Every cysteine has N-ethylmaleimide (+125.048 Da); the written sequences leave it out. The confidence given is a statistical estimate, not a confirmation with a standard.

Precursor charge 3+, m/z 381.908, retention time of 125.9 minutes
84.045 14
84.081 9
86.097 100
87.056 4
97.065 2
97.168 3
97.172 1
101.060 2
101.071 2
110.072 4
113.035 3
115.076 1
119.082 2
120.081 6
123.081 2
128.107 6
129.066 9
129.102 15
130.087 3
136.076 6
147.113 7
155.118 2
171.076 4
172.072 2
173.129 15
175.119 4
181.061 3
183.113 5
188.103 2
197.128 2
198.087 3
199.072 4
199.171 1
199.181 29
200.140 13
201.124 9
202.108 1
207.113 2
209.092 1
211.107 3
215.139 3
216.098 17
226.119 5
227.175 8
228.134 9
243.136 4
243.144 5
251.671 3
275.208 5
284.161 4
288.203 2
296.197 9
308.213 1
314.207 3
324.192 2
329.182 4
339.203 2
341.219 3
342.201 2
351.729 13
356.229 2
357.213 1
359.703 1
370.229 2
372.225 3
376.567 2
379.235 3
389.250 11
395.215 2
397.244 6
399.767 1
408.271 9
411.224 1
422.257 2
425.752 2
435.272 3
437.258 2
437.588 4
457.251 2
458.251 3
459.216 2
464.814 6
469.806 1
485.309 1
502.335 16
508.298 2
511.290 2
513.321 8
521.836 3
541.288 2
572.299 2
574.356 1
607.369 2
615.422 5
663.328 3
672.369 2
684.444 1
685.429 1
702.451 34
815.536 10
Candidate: TNLISLLNKK, 0.99
PTMs: none
Chemical formula: C51H94N14O15
Theoretical neutral mass: 1142.7023 Da
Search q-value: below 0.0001
Source protein: LD15904p (pzg, Q9VP57)
Residues whose order the peaks leave open: none
Interpreted peaks: 147.113 [y1 +K] | 275.208 [y2 +K] | 389.250 [y3 +N] | 502.335 [y4 +L] | 251.671 [y4 2+] | 615.422 [y5 +L] | 308.213 [y5 2+] | 702.451 [y6 +S] | 351.729 [y6 2+] | 815.536 [y7 +I] | 408.271 [y7 2+] | 464.814 [y8 2+ +L] | 521.836 [y9 2+ +N] | 216.098 [b2 +TN] | 329.182 [b3 +L] | 129.102 [y1-H2O] | 130.087 [y1-NH3] | 372.225 [y3-NH3] | 485.309 [y4-NH3] | 684.444 [y6-H2O] | 685.429 [y6-NH3] | 513.321 [y9-NH3 2+] | 198.087 [b2-H2O] | 199.072 [b2-NH3] | 511.290 [b5-H2O] | 188.103 [a2] | 173.129 [int(IS-CO)] | 183.113 [int(IS-H2O)] | 199.181 [int(LI-CO)] | 200.140 [int(NL-CO)] | 201.124 [int(IS)] | 227.175 [int(LI)] | 228.134 [int(NL)] | 243.144 [int(NK)] | 296.197 [int(LIS-H2O)] | 314.207 [int(LIS)] | 341.219 [int(NLI)] | 356.229 [int(LNK)] | 84.081 [K-NH3 immonium] | 86.097 [L/I immonium] | 87.056 [N immonium]

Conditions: Organism of origin: Drosophila melanogaster. Conditions of this sample: strain: S2R+; material: cells; genotype: control knockdown (lacZ dsRNA). The protein sample was treated with trypsin for digestion. Instrument: Q Exactive Plus; fragmentation: HCD.